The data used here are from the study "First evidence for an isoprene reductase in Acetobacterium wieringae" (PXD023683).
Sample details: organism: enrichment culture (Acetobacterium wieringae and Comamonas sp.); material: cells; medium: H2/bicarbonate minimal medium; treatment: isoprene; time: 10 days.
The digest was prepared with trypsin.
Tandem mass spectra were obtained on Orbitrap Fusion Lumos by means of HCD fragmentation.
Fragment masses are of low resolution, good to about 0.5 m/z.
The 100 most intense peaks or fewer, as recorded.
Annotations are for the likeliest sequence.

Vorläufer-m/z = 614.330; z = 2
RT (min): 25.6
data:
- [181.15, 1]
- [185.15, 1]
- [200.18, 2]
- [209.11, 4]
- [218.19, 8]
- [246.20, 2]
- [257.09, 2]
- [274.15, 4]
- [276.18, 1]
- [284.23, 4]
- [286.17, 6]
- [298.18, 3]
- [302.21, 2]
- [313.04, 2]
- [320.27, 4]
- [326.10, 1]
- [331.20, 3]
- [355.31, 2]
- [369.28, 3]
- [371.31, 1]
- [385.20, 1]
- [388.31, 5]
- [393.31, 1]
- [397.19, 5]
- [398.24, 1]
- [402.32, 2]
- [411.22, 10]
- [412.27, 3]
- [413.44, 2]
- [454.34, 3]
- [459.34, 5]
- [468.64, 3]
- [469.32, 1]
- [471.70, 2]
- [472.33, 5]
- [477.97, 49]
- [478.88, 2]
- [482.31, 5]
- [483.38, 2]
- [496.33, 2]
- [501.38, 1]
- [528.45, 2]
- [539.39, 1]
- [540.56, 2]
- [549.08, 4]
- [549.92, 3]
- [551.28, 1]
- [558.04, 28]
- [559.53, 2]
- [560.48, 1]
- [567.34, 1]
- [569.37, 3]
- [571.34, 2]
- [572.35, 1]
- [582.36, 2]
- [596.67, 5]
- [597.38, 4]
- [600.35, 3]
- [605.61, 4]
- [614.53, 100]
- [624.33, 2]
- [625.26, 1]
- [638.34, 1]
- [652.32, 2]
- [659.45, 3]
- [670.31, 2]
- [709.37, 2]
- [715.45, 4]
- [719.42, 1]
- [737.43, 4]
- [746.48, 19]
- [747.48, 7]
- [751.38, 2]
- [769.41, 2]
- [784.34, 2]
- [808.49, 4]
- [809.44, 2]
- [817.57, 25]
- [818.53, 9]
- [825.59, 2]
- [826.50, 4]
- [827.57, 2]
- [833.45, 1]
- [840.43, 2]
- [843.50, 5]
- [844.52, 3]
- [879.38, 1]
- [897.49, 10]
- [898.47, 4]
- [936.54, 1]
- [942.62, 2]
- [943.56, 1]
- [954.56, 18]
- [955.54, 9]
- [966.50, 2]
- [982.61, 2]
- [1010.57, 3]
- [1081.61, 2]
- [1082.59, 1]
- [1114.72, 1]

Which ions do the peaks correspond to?
- 218.19: y2
- 331.20: y3
- 388.31: y4
- 459.34: y5
- 659.45: y7
- 746.48: y8
- 817.57: y9
- 954.56: y10
- 477.97: y10++
- 558.04: y11++
- 274.15: b2
- 411.22: b3
- 482.31: b4
- 569.37: b5
- 670.31: b6
- 769.41: b7
- 840.43: b8
- 897.49: b9
- 1010.57: b10
- 1081.61: b11
- 200.18: y2-H2O
- 371.31: y4-NH3
- 936.54: y10-H2O
- 393.31: b3-H2O
- 551.28: b5-H2O
- 652.32: b6-H2O
- 751.38: b7-H2O
- 879.38: b9-H2O
- 246.20: a2
- 454.34: a4
- 412.27: b3 iso1
- 483.38: b4 iso1
- 747.48: y8 iso1
- 818.53: y9 iso1
- 898.47: b9 iso1
- 955.54: y10 iso1
- 1082.59: b11 iso1

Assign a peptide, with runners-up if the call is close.
LC[Carbamidomethyl]HASTVAGLAK
P(correct): 99%
Could also be: none in contention

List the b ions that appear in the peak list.
b2, b3, b4, b5, b6, b7, b8, b9, b10 and b11.